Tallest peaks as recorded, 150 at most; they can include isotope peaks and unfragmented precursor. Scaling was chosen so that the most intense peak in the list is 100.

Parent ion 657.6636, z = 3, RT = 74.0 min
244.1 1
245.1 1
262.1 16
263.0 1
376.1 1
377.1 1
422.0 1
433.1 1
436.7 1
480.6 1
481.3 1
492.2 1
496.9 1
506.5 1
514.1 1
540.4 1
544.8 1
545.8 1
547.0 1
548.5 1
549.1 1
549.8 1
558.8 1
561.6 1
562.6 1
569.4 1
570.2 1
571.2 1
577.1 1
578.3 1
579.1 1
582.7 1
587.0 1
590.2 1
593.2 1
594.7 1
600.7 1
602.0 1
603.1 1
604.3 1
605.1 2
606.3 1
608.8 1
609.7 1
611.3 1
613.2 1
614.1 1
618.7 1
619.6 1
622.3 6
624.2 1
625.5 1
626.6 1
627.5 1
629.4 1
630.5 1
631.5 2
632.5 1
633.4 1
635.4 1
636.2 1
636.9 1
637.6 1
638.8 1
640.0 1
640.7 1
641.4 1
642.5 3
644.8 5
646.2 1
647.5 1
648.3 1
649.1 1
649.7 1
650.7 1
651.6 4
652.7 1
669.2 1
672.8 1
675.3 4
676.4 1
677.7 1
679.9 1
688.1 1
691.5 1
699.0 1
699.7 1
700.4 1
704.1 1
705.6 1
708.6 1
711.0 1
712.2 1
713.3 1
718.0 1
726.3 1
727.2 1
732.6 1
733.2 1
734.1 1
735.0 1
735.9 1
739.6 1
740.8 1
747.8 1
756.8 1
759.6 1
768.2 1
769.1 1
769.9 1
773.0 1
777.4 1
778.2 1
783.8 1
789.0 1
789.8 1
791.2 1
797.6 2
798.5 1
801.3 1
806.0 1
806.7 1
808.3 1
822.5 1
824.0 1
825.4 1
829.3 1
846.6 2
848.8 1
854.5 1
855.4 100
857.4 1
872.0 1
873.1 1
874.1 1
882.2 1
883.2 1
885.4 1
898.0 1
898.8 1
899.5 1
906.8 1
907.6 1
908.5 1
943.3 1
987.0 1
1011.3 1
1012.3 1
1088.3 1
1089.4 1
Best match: (tmt)-YNDFIEANRIEDSR
Match confidence: fairly confident, 90%
Close rivals: n/a
Calculated mass: 1969.9697 Da; Precursor mass error: -0.3 ppm; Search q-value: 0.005; Protein: Rho GTPase-activating protein 23 (Arhgap23, Q69ZH9); Residues: 994-1007; Measured neutral mass: 1969.969 Da; Residues whose order the peaks leave open: Y1-D3, F4-D12, S13-R14
Peak annotations: 855.4 -> b(12) 2+; 262.1 -> y(2); 622.3 -> b(3); 675.3 -> y(11) 2+; 651.6 -> precursor-H2O 3+; 846.6 -> b(12)-H2O 2+

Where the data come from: The sample was taken from Mus musculus. Digestion protease: trypsin. The technique used to fragment the peptides was CID. Low-resolution MS/MS; allow 0.5 m/z on fragment masses.